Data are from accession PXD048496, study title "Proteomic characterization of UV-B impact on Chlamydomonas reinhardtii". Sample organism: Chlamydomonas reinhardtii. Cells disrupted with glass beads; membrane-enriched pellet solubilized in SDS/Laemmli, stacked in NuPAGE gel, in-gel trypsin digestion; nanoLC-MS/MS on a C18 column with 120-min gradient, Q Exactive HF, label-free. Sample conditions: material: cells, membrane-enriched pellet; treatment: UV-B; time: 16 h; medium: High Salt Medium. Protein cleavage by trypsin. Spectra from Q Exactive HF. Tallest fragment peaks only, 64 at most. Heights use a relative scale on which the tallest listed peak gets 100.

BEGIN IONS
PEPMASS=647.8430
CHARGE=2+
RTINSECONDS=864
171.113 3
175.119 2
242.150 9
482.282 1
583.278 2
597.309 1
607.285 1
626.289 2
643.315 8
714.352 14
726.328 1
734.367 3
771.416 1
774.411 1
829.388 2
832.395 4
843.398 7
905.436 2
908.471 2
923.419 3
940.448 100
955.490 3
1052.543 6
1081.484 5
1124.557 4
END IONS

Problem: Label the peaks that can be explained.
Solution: y1 +R = 175.119; y5 = 643.315; y6 +A = 714.352; y7 +E = 843.398; y8 +P = 940.448; b2 +VA = 171.113; b3 +A = 242.150; y5-NH3 = 626.289; y8-NH3 = 923.419

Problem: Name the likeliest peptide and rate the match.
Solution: VAAIPEAPQQDR
Probability: 99%